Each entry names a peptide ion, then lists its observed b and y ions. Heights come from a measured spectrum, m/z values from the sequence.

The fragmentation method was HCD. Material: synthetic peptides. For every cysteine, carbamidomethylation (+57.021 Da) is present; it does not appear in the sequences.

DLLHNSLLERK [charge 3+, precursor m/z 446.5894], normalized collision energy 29
147.113	5	y1
152.111	7	y2++
229.118	31	b2
273.174	14	y4++
303.214	11	y2
329.716	2	y5++
340.672	3	b6++
397.214	1	b7++
430.253	11	y7++
432.257	42	y3
479.261	8	b4
498.783	100	y8++
545.341	91	y4
555.325	96	y9++
593.304	8	b5
596.328	2	b10++
611.867	5	y10++
658.425	9	y5
680.336	40	b6
745.457	17	y6
793.420	6	b7
859.500	43	y7

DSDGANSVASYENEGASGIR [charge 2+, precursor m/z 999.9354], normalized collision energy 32
175.119	10	y1
203.066	6	b2
288.203	2	y2
318.093	3	b3
345.224	7	y3
375.115	8	b4
432.257	11	y4
446.152	14	b5
503.294	4	y5
560.195	6	b6
560.315	24	y6
647.227	10	b7
689.358	7	y7
746.295	5	b8
803.401	22	y8
817.332	1	b9
932.443	25	y9
1095.506	27	y10
1182.539	60	y11
1253.576	100	y12
1352.644	19	y13
1439.676	16	y14
1553.719	11	y15
1624.756	1	y16

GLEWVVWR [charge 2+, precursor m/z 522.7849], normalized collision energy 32
171.113	54	b2
175.119	20	y1
280.171	2	y4++
300.155	16	b3
361.198	39	y2
373.211	2	y5++
460.267	70	y3
486.235	7	b4
559.335	79	y4
585.303	3	b5
745.414	100	y5
874.457	57	y6

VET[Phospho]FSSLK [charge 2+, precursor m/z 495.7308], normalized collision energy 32
147.113	55	y1
229.118	92	b2
260.197	26	y2
347.229	57	y3
410.132	15	b3
434.261	100	y4
446.197	5	y7++
581.329	87	y5
762.343	23	y6
891.386	39	y7

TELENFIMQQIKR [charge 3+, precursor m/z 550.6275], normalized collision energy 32
175.119	23	y1
231.098	100	b2
303.214	13	y2
336.711	2	y5++
344.182	7	b3
402.231	16	y6++
416.298	11	y3
458.773	17	y7++
473.224	2	b4
532.308	21	y8++
544.357	20	y4
587.267	3	b5
589.329	42	y9++
653.850	33	y10++
672.415	34	y5
710.392	53	y11++
734.336	4	b6
774.914	7	y12++
803.456	78	y6
916.540	35	y7
1063.608	11	y8
1177.651	10	y9
1306.694	1	y10